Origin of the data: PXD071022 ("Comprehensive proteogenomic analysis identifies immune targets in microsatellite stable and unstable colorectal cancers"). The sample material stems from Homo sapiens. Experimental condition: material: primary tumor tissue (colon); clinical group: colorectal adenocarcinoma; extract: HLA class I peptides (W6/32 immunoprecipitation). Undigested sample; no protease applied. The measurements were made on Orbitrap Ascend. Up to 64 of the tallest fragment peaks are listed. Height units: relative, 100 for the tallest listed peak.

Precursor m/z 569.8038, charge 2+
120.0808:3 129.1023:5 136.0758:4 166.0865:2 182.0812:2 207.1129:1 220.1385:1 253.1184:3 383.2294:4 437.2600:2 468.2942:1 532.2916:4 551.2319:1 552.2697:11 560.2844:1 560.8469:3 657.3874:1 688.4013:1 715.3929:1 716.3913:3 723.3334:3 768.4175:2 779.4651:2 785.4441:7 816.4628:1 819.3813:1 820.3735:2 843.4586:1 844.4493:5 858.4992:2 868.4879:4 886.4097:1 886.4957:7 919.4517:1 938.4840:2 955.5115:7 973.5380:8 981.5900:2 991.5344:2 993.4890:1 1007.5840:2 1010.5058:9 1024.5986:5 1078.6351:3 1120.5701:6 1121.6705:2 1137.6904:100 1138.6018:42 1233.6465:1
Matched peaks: 166.0865 y1 +F, 253.1184 y2 +S, 1010.5058 y8, 657.3874 b5, 785.4441 b6 +Q, 886.4957 b7 +T, 973.5380 b8 +S, 993.4890 y8-NH3, 768.4175 b6-NH3, 868.4879 b7-H2O, 955.5115 b8-H2O, 858.4992 a7, 1138.6018 p, 120.0808 imm F
Sequence: KPRFQQTSF (very high)
Chemical formula: C52H79N15O14; Calculated mass: 1137.5931 Da; Precursor mass error: -0.0 ppm; Matched intensity: 34%; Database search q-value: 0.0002; From protein: Sideroflexin-5 (SFXN5, Q8TD22); Residues: 29-37; Organism: Homo sapiens; Neutral mass: 1137.593 Da